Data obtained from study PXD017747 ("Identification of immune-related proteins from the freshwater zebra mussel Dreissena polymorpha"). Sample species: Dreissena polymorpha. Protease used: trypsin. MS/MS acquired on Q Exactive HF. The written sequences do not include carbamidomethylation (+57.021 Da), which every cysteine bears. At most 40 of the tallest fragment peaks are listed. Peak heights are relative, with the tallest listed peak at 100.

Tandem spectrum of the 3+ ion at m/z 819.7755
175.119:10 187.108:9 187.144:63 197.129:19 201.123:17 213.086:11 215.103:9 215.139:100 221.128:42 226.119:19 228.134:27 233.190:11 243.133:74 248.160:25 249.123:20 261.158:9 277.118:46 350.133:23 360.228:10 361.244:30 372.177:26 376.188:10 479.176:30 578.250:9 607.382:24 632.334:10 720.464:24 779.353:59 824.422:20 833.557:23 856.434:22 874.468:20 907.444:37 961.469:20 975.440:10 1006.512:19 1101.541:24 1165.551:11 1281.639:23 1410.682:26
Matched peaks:
mz,ion
215.139,a2
243.133,b2
248.160,y2
360.228,int. IFV
361.244,y3
372.177,b3
607.382,y5
720.464,y6
833.557,y7
874.468,b7
Hits: {"LEELNKFPDFNNYLIFVLTK": "fairly high"}
Modifications: none | Theoretical neutral mass: 2456.2991 Da | Precursor error: +2.2 ppm | Matched intensity: 35% | Bonds covered: 8 of 19 | Precursor neutral mass: 2456.305 Da | Order taken from the database: L1-E2, L4-F7, P8-Y13, F16-V17, T19-K20